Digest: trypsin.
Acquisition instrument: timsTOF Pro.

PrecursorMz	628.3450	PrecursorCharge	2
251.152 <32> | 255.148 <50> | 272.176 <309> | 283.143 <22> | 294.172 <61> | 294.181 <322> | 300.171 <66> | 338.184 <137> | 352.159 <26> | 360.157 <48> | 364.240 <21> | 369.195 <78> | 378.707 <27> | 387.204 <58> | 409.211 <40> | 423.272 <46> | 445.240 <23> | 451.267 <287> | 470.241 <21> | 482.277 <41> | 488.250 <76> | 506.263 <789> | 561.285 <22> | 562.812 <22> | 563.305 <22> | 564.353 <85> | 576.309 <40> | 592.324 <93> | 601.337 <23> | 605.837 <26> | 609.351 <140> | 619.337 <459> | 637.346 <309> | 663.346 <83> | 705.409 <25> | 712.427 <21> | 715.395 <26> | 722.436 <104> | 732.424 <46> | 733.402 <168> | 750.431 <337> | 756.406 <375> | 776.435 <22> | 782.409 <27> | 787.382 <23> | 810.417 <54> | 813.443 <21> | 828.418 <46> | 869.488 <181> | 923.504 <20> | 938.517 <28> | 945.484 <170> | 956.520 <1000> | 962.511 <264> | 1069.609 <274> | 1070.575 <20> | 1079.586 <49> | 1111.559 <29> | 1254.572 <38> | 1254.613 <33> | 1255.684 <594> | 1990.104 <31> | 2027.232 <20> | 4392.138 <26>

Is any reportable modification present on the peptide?
None.

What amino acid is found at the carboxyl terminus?
Lysine, K.

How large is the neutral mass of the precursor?
By the relation M = (m/z − 1.00728) × 2, M is 1254.675 Da.

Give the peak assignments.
{"y2 +FK": 294.181, "y3 +D": 409.211, "y4 +P": 506.263, "y6 +HI": 756.406, "y6 2+": 378.707, "y7 +L": 869.488, "y8 +S": 956.520, "y9 +I": 1069.609, "b2 +WI": 300.171, "b3 +S": 387.204, "b5 +LH": 637.346, "b6 +I": 750.431, "b8 +PD": 962.511, "y4-H2O": 488.250, "y5-H2O": 601.337, "y8-H2O": 938.517, "b3-H2O": 369.195, "b4-H2O": 482.277, "b6-H2O": 732.424, "a2": 272.176, "a5": 609.351, "a6": 722.436, "p": 1255.684, "LH internal": 251.152, "SLH internal": 338.184, "PDF internal": 360.157, "ISLH internal": 451.267}

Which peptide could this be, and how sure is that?
WISLHIPDFK
Probability correct: 0.99

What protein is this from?
ribose-phosphate diphosphokinase (EDS130_LOCUS12027, A0A814CVV0, Adineta ricciae), residues 214 to 223 (other genes whose proteins hold it: 10).